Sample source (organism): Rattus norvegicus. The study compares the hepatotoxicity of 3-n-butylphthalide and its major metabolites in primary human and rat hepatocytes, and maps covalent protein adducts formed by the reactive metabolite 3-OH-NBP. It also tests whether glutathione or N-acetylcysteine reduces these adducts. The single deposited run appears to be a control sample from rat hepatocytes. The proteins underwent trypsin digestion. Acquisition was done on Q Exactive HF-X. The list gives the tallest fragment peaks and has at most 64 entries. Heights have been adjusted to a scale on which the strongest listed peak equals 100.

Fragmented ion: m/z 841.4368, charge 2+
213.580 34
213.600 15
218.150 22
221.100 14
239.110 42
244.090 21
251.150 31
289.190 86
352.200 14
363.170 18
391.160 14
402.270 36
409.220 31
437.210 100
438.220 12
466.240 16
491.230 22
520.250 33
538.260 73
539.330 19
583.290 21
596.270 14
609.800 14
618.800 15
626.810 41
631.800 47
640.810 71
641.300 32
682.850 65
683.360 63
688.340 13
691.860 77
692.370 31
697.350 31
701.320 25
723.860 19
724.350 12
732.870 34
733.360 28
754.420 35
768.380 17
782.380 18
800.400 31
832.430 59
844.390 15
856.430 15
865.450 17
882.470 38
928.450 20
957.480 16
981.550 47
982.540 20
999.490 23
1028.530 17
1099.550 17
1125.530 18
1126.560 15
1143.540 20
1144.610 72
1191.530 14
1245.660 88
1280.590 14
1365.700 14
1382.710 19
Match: N[+0.9840]AIHTYVQAGSHIAAK [95%]
Formula: C74H116N22O23; Bond coverage: 12 of 15; From protein: Catalase (Cat, P04762); Location: 507-522; Taxon: Rattus norvegicus; Residues the ladder does not order: N1-I3, G10-S11
Interpreted peaks:
b4: 437.21
y12: 1245.66
y3: 289.19
y13^2: 691.86
b5: 538.26
y11: 1144.61
b12^2: 640.81
y13-H2O^2: 682.85
y13-NH3^2: 683.36
parent-H2O^2: 832.43
b12-H2O^2: 631.80
y10: 981.55
y9: 882.47
y4: 402.27
y8: 754.42
b14^2: 732.87
b5-H2O: 520.25
internal IH: 251.15
b13^2: 697.35
b7: 800.40
a4: 409.22
b6: 701.32
b9: 999.49
y2: 218.15
b8: 928.45
b11: 1143.54
b14-H2O^2: 723.86
y5: 539.33
y13: 1382.71
b11-H2O: 1125.53
b7-H2O: 782.38
y9-NH3: 865.45
b15^2: 768.38
y13-NH3: 1365.70
internal IHT: 352.20
b12: 1280.59
b13-H2O^2: 688.34
b14-NH3^2: 724.35